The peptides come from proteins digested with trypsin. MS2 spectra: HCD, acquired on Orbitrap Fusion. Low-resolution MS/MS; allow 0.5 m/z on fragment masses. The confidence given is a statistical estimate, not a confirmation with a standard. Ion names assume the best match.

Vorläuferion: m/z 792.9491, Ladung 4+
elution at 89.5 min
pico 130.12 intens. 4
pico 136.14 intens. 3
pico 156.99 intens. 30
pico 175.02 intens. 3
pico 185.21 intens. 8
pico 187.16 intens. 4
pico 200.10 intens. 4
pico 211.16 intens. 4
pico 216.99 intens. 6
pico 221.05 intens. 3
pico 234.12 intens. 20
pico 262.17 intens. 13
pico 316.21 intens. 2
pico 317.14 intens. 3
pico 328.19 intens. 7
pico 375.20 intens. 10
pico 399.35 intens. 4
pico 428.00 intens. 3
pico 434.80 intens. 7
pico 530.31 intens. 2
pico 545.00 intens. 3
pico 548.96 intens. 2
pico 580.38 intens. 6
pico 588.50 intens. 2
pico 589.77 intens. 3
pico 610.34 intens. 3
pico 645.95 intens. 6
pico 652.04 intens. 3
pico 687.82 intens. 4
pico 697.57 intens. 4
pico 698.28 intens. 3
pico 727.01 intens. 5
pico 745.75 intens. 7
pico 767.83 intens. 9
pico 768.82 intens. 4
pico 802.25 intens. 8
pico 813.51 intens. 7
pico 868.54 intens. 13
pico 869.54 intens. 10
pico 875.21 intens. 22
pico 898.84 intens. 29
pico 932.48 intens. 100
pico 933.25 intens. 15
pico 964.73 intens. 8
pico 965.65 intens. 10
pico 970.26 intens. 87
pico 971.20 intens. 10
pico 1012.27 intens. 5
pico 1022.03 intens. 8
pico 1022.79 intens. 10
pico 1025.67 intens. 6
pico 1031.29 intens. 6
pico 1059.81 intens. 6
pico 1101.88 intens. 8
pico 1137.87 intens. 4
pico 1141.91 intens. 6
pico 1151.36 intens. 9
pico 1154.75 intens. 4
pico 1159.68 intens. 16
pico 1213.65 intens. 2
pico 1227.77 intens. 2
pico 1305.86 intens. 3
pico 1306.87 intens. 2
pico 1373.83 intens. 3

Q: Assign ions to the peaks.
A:
932.48,b17^2 or y26^3
970.26,y27^3
156.99,y1-H2O
898.84,y25^3
875.21,b16^2 or y24^3
234.12,a2
868.54,y8
262.17,b2
375.20,b3
767.83,b21^3
1151.36,b21^2
1101.88,b20^2
434.80,y8^2
1305.86,y12
317.14,y3
175.02,y1
1306.87,y12+i
530.31,b5-NH3

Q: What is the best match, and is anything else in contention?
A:
- NFLTAAIRPHGIFGPRDPQLVPILIDAAR | 99%

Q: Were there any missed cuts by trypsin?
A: 1, after R16.

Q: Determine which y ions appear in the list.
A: y1, y3, y8, y12, y25 and y27.

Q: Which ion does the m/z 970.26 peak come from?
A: Ion: y27^3. m/z: 970.26. Corresponds to the last 27 residues (LTAAIRPHGIFGPRDPQLVPILIDAAR), charge 3+.

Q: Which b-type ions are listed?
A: b2, b3, b20 and b21.